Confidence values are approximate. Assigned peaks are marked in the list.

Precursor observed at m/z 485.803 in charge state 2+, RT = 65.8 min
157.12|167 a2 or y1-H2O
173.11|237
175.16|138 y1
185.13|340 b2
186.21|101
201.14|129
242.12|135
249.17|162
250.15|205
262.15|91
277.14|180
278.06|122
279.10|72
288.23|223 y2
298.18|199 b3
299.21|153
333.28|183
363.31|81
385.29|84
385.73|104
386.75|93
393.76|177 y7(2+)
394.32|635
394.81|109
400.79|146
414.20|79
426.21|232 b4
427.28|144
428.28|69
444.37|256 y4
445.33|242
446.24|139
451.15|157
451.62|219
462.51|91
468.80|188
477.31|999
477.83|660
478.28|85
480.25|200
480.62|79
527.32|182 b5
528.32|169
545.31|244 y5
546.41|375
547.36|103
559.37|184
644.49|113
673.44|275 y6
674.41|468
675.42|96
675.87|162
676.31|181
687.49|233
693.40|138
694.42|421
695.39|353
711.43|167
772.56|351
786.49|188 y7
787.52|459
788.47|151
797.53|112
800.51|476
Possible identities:
  ALLQTGVLR - 0.99
PTMs: none | Calculated mass: 969.5971 Da | Cleavages seen: 6 of 8 | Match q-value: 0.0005 | Protein: Acyl-CoA oxidase/dehydrogenase middle domain-containing protein (AB1Y20_018283, A0AB34JNF1) | Protein positions: 65-73

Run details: Species of origin: Prymnesium parvum. Sample conditions: strain: 12B1; material: lyophilized cell pellet; extract: tryptic peptides (urea/SDS lysate). The proteins had been digested by trypsin. MS instrument: Orbitrap Fusion | fragmentation: CID. Fragment masses are of low resolution, good to about 0.5 m/z.